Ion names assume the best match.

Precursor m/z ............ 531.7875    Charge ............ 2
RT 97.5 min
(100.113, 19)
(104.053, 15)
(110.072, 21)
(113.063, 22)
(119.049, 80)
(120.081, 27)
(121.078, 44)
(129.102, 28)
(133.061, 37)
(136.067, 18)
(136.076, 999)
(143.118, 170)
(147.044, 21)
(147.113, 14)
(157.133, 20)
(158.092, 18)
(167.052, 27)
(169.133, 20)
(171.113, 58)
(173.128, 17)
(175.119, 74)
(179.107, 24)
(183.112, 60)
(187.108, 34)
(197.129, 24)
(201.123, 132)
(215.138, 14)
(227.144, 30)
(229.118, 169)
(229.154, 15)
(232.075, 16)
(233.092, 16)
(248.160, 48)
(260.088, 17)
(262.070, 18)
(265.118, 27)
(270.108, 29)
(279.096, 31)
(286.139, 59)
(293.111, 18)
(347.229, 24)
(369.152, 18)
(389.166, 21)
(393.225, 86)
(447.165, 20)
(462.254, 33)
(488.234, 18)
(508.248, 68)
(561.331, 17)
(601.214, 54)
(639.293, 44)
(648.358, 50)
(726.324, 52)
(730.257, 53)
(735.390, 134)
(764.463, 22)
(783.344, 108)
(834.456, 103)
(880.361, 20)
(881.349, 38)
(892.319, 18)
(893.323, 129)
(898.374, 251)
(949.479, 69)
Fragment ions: y1+ +K (147.113); y2+ +T (248.160); y3+ +V (347.229); y4+ +D (462.254); y5+ +V (561.331); y6+ +S (648.358); y7+ +S (735.390); y8+ +V (834.456); y9+ +D (949.479); b2+ +LD (229.118); y1-H2O+ (129.102); a2+ (201.123)
Candidate: LDVSSVDVTK - 0.99
Calculated monoisotopic mass: 1061.5605 Da; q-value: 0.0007; Species: Physcomitrium patens

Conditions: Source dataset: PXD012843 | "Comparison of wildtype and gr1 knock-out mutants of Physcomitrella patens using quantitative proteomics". Sample from Physcomitrium patens. Recorded for this sample: material: protonema; treatment: high light; time: 1 h; mixed genotypes: wild type background (plastid roGFP2 sensor line) and gr1 knockout. The protein sample was treated with trypsin for digestion. Mass spectrometer Q Exactive, fragmentation HCD.